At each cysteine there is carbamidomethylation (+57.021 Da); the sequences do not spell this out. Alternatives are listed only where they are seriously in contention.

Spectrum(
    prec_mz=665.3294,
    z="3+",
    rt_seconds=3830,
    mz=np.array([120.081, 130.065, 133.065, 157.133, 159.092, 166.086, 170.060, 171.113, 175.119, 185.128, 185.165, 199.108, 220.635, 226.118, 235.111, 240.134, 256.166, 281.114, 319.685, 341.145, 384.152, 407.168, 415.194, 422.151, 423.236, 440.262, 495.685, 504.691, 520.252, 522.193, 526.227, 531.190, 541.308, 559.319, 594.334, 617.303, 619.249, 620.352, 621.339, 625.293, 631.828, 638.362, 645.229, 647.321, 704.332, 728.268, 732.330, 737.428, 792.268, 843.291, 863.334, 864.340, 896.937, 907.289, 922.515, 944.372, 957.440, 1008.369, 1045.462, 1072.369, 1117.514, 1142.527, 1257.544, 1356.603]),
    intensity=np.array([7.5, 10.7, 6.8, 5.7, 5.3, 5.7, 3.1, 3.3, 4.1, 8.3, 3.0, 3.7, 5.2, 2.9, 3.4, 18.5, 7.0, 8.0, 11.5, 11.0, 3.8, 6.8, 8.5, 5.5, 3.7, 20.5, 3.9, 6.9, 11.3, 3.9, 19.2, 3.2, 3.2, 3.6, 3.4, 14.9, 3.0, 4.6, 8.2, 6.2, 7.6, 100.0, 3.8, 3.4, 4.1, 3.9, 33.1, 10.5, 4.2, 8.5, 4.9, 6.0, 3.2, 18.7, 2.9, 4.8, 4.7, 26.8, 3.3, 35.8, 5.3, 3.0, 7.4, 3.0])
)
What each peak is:
  638.362 y6
  732.330 b7
  440.262 y4
  526.227 int PGADGQ
  617.303 int PHGDPI
  319.685 y6++
  341.145 int PGAD
  737.428 y7
  415.194 b8++
  621.339 y6-NH3
  631.828 y13++
  1257.544 b13
  407.168 b4
  220.635 y4++
  957.440 b10
  620.352 y6-H2O
  704.332 a7
  175.119 y1
  522.193 b5
  423.236 y4-NH3
  199.108 int PT
  171.113 int PT-CO
  541.308 y5
  1356.603 b14
  619.249 b6
  226.118 int PGA
  922.515 y9
Peptide matches:
#1 DPHGDPIPGADGQVPTPPAR | firm, 99%
Elemental formula: C86H132N26O29 | Calculated monoisotopic mass: 1992.9654 Da | Share of listed intensity explained: 53% | Cleavages seen: 12 of 19 | Residues the ladder does not order: D1-G4, G9-A10, G12-Q13, P17-A19

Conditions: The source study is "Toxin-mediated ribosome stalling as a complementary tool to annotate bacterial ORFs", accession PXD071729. The sample originates from Mycobacterium tuberculosis H37Rv. The proteins were cleaved with trypsin. Instrument used: Orbitrap Eclipse.